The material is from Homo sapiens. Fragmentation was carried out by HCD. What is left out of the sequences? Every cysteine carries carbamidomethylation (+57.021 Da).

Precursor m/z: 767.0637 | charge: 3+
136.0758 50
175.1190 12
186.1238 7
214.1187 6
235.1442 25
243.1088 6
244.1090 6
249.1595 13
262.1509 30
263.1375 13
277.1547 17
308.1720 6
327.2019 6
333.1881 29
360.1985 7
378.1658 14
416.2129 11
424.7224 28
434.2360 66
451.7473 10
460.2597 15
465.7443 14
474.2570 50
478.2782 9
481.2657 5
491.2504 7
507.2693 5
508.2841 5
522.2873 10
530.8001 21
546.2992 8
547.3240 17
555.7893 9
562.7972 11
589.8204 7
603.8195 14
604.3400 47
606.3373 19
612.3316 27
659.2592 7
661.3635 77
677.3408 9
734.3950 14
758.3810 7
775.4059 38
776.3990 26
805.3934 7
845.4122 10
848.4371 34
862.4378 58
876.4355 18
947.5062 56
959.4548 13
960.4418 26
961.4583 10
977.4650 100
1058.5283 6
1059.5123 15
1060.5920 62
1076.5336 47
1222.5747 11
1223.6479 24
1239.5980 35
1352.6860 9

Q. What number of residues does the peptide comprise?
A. Residues: 22.

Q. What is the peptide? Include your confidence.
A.
1) VAHGLQQNVLYVDSNGGLTASR (99%)

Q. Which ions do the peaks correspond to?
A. 977.4650 (y10); 661.3635 (y7); 434.2360 (y4); 1060.5920 (b10); 862.4378 (y9); 947.5062 (b9); 474.2570 (b9²⁺); 136.0758 (imm Y); 1076.5336 (y11); 604.3400 (y6); 775.4059 (y8); 1239.5980 (y12); 848.4371 (b8); 262.1509 (y2); 333.1881 (y3); 424.7224 (b8²⁺); 612.3316 (b11²⁺); 960.4418 (y10-NH3); 235.1442 (int. YV-CO); 1223.6479 (b11); 530.8001 (b10²⁺); 606.3373 (b6); 277.1547 (int. LY); 547.3240 (y5); 1059.5123 (y11-NH3); 465.7443 (b9-NH3²⁺); 734.3950 (b7); 378.1658 (int. YVD); 603.8195 (b11-NH3²⁺); 249.1595 (int. LY-CO); 959.4548 (y10-H2O); 263.1375 (int. YV); 175.1190 (y1); 1222.5747 (y12-NH3); 416.2129 (b8-NH3²⁺); 522.2873 (b10-NH3²⁺); 845.4122 (y9-NH3); 1352.6860 (y13); 478.2782 (b5); 186.1238 (int. NV-CO); 491.2504 (int. LYVD); 758.3810 (y8-NH3); 214.1187 (int. NV); 243.1088 (int. QN); 308.1720 (b3); 1058.5283 (y11-H2O); 327.2019 (int. NVL)